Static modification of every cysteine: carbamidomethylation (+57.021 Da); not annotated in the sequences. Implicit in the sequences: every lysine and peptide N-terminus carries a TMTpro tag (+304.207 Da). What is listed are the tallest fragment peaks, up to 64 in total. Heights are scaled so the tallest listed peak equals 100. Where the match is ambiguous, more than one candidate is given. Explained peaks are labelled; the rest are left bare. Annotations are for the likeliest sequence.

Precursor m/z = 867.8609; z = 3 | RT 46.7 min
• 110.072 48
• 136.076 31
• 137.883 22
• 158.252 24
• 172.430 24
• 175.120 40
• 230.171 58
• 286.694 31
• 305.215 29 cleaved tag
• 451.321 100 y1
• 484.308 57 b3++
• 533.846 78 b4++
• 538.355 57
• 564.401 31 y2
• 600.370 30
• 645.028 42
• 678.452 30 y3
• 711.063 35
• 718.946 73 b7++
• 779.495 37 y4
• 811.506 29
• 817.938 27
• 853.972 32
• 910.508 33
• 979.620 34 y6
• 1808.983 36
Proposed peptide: TKEVIQEWSLTNIK - fairly confident, 90%
Calculated monoisotopic mass: 2600.5359 Da; Bonds covered: 8 of 13; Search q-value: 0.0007; Protein match: Talin-1 (Tln1, P26039); Observed mass: 2600.561 Da; Residues whose order the peaks leave open: T1-E3, I5-E7, S9-L10

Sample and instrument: The sample was obtained from Mus musculus. The peptides come from proteins digested with trypsin. The instrument in this experiment was Orbitrap Fusion Lumos.